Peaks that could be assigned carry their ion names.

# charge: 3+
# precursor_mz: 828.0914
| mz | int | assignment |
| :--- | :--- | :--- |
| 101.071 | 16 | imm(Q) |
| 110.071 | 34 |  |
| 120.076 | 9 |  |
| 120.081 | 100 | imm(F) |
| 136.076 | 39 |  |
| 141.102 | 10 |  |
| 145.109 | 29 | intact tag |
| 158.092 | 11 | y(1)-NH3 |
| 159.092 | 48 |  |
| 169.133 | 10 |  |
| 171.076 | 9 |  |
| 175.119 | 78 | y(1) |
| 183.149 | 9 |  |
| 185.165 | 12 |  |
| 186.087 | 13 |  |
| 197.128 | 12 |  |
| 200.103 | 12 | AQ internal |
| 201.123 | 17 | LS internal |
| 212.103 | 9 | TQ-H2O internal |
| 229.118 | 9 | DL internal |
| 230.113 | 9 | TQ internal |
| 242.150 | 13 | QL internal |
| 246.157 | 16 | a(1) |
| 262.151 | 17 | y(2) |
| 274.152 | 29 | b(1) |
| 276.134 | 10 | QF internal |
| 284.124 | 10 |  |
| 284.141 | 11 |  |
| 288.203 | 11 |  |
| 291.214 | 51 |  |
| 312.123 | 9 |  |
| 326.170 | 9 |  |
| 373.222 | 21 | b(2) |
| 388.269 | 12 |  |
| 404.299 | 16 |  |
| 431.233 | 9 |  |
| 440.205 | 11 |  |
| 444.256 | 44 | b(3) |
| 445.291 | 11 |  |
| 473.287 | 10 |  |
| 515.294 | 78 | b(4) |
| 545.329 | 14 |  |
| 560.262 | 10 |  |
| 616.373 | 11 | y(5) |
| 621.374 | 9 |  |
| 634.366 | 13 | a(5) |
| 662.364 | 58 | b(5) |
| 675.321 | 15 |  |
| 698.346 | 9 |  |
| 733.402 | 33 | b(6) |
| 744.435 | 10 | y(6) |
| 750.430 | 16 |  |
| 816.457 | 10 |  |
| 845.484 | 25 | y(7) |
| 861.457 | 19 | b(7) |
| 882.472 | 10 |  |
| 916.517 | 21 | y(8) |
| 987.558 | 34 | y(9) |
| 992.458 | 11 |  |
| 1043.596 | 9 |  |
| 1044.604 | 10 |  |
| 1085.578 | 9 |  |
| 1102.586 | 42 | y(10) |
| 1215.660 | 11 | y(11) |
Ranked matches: {"[iTRAQ4plex]-EVAAFAQFGSDLDAATQQLLSR": "near certain"}
Error: -3.9 ppm | Explained intensity: 61% | Backbone bonds with an ion: 16 of 21 | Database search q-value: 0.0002 | Taxon: Mus musculus | Order not fixed by the main ion series: F8-D11, Q18-L20

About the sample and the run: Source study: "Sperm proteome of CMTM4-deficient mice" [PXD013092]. Sample species: Mus musculus. Recorded for this sample: material: sperm; itraq mix: Cmtm4 knockout and wild type. Proteolysis was carried out with trypsin. Tandem mass spectra were obtained on Q Exactive.